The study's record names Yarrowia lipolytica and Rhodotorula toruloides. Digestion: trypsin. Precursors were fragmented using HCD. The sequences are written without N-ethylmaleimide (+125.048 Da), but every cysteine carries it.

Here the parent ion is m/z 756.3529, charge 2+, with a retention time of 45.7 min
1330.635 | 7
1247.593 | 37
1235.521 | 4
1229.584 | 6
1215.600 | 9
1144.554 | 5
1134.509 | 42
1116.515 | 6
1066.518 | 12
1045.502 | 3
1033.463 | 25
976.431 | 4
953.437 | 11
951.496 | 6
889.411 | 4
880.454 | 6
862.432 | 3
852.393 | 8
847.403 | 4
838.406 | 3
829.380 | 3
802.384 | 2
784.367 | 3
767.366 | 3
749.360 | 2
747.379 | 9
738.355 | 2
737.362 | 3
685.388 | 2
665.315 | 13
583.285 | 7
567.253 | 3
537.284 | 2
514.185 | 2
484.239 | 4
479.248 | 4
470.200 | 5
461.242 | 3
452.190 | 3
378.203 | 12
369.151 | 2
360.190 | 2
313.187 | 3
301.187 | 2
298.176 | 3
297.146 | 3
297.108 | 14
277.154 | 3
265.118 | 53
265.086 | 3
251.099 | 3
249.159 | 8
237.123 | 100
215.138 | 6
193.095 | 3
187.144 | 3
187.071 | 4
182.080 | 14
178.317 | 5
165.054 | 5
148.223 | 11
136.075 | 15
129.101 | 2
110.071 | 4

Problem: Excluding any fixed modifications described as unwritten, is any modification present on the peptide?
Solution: No modification to report.

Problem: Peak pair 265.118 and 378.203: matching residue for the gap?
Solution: Measured gap 113.085 versus residue mass 113.084: a match to leucine or isoleucine (L/I).

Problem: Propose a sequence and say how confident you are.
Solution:
- TYLTGSSHPTVADY - secure, 99%

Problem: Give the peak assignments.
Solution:
a2 237.123
b2 265.118
y11 1134.509
y12 1247.593
y10 1033.463
imm. Y 136.075
y1 182.080
y2 297.108
y6 665.315
b3 378.203
b12 1215.600
YL-CO internal 249.159
b13 1330.635
y11-H2O 1116.515
LT internal 215.138
y12-H2O 1229.584
b11 1144.554
b4 479.248
imm. H 110.071
PTVAD internal 484.239
y9 976.431
b8 847.403
AD internal 187.071
y8 889.411
b8-H2O 829.380
LT-CO internal 187.144
b4-H2O 461.242
YL internal 277.154
PTV internal 298.176
b10 1045.502
y7-H2O 784.367
GSSH internal 369.151
y7 802.384
b3-H2O 360.190

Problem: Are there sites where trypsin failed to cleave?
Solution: Zero.